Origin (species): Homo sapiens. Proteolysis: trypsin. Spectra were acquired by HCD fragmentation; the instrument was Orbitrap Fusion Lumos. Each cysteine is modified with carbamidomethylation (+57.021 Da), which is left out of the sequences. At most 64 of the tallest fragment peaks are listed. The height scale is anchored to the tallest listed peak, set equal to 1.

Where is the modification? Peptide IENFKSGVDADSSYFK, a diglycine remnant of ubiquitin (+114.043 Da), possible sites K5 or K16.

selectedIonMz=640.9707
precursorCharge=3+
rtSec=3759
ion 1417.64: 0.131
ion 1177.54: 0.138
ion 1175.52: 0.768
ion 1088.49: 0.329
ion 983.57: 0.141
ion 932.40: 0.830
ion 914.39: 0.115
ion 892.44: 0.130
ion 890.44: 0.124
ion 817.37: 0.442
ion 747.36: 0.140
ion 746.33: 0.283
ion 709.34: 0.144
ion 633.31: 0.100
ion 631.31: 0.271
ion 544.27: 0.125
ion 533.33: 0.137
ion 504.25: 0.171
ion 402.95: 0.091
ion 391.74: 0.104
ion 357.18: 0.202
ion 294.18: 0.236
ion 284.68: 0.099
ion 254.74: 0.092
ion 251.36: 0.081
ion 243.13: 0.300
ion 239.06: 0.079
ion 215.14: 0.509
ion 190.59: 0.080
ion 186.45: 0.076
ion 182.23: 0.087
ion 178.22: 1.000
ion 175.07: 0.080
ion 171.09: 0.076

Modification at K5 explains y7 at 817.37, y8 at 932.40 and y11 at 1175.52; modification at K16 does not. K5 is the modified position, so the peptide reads IENFK(+114.04)SGVDADSSYFK.

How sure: firm, 99%
Peak labels: 932.40 -> y8, 1175.52 -> y11, 215.14 -> a2, 817.37 -> y7, 1088.49 -> y10, 243.13 -> b2, 746.33 -> y6, 631.31 -> y5, 294.18 -> y2, 357.18 -> b3, 504.25 -> b4, 709.34 -> y12^2, 1417.64 -> y12, 544.27 -> y4, 890.44 -> b7, 914.39 -> y8-H2O, 175.07 -> internal SS